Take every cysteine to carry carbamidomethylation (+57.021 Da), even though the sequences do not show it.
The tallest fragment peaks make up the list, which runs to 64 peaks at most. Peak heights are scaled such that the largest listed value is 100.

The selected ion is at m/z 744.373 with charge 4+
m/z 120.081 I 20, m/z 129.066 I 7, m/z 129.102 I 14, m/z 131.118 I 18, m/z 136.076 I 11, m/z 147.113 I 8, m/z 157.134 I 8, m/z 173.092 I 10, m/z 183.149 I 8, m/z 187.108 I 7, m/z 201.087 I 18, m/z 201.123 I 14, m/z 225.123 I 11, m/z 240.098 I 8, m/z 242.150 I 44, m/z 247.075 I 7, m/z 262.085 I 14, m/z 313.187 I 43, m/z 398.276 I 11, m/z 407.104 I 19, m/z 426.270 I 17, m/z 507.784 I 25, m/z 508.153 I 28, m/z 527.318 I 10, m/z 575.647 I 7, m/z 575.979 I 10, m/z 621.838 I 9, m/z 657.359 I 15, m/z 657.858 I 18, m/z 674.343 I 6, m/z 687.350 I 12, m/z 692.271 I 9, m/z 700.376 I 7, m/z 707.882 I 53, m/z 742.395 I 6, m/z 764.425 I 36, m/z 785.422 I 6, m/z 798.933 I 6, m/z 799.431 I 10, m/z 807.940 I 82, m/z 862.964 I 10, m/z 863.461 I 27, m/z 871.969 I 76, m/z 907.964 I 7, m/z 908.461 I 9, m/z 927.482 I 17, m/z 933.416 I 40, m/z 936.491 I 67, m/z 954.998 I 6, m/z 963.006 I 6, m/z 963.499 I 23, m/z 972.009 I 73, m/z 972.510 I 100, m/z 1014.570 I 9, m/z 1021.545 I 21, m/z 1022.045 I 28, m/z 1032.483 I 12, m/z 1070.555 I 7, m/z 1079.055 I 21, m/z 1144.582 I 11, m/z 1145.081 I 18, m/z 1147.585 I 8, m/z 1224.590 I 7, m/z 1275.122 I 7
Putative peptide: LQAITCMDVAEQSLTALDMLSRRHSK
Reliability: 0.90
Other possibilities: n/a
Elemental formula: C123H212N38O41S3
Cleavages seen: 18 of 25
Organism: Trichoplusia ni
Ions assigned: 972.51 is y17++ isotope, 807.94 is y14++, 871.97 is y15++, 972.01 is y17++, 936.49 is y16++, 707.88 is y12++, 242.15 is b2+, 313.19 is b3+, 933.42 is b8+, 764.43 is y13++, 508.15 is int. TCMD, 1022.05 is y18++ isotope, 863.46 is y15-NH3++, 507.78 is y8++, 963.50 is y17-NH3++, 1079.06 is y19++, 1021.55 is y18++, 407.10 is int. CMD, 1145.08 is y20++ isotope, 201.09 is int. AE, 657.86 is y11++ isotope, 426.27 is b4+, 927.48 is y16-H2O++, 657.36 is y11++, 201.12 is int. SL, 129.10 is y1-H2O+, 262.09 is int. TC, 687.35 is b6+, 1032.48 is b9+, 398.28 is a4+, 1144.58 is y20++, 225.12 is b2-NH3+, 527.32 is b5+, 862.96 is y15-H2O++, 799.43 is y14-NH3++, 173.09 is int. TA, 1014.57 is y8+, 621.84 is y10++, 147.11 is y1+, 247.08 is int. MD, 1275.12 is y22++, 1224.59 is b22++, 963.01 is y17-H2O++, 798.93 is y14-H2O++

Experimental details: The sample comes from Trichoplusia ni. Conditions of this sample: strain: High Five cells; material: purified recombinant human UBR4/KCMF1/CALM1 complex with copurified insect proteins; extract: HisTrap affinity and size-exclusion purification. The peptides result from digestion with trypsin. Mass spectrometer: Orbitrap Exploris 480. Fragmentation method: HCD.